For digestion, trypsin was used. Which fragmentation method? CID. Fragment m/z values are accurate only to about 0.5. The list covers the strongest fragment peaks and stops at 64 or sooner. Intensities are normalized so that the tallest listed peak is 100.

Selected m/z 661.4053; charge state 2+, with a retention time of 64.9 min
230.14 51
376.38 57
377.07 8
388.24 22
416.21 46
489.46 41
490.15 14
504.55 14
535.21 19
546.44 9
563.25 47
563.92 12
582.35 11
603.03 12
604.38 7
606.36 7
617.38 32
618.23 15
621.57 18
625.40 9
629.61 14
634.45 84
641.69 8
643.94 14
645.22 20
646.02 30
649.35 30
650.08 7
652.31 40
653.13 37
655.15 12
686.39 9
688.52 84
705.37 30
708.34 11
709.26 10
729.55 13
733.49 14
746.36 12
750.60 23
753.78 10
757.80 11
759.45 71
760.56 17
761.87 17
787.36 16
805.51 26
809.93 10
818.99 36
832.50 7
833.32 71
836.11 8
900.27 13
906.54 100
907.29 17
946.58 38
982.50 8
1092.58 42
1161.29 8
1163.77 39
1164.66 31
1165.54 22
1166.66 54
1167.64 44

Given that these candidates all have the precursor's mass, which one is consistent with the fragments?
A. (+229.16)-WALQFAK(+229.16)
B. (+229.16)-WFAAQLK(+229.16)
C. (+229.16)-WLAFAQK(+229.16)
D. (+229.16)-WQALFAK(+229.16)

Candidate B. Matched b and y ions: 4 for A, 12 for B, 5 for C and 4 for D.

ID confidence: very high
Annotated peaks:
| m/z | ion |
|---|---|
| 376.38 | y1+ |
| 388.24 | a1+ |
| 416.21 | b1+ |
| 489.46 | y2+ |
| 535.21 | a2+ |
| 563.25 | b2+ |
| 606.36 | a3+ |
| 617.38 | y3+ |
| 618.23 | y3+ iso1 |
| 634.45 | b3+ |
| 652.31 | parent-H2O++ |
| 688.52 | y4+ |
| 705.37 | b4+ |
| 759.45 | y5+ |
| 760.56 | y5+ iso1 |
| 833.32 | b5+ |
| 906.54 | y6+ |
| 946.58 | b6+ |